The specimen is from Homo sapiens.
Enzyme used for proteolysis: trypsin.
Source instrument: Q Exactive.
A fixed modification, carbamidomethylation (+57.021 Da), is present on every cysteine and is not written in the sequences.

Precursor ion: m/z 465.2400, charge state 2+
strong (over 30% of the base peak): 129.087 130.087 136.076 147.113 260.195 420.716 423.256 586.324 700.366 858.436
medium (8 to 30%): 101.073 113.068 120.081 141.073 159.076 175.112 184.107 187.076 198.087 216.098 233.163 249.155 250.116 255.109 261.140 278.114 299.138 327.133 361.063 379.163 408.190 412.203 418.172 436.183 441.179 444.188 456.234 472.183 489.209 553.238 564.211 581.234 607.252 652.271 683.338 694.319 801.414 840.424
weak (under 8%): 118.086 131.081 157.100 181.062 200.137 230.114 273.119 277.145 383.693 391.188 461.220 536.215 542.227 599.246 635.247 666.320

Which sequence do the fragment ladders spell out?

Precursor: m/z 465.2400; charge: 2+; neutral mass: 928.465 Da.

The y ions, taken from the C-terminus, build up from water plus a proton (19.018):
y1 147.113: +128.095 = K
y2 260.195: +113.082 = L/I
y3 423.256: +163.061 = Y
y4 586.324: +163.068 = Y
y5 700.366: +114.042 = N
y6 801.414: +101.048 = T
y7 858.436: +57.022 = G
Last y -> MH+ (whole peptide): 71.04 = A

For the matched peptide, AGTNYYIK, the calculated mass is 928.465 Da. Note that the steps do not separate L from I.

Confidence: high
What each peak is: a2 101.073 | y1-17 130.087 | internal GT-28 131.081 | imm. Y 136.076 | y1 147.113 | internal GT 159.076 | internal TN-18 198.087 | internal TN 216.098 | b3 230.114 | internal NY-28 250.116 | internal GTN-18 255.109 | y2 260.195 | internal GTN 273.119 | internal NY 278.114 | b4-17 327.133 | internal TNY 379.163 | y7-18^2 420.716 | y3 423.256 | internal GTNY 436.183 | internal NYY 441.179 | parent-18^2 456.234 | b5-18 489.209 | internal TNYY 542.227 | y4 586.324 | b6-18 652.271 | y5-17 683.338 | y5 700.366 | y6 801.414 | y7-18 840.424 | y7 858.436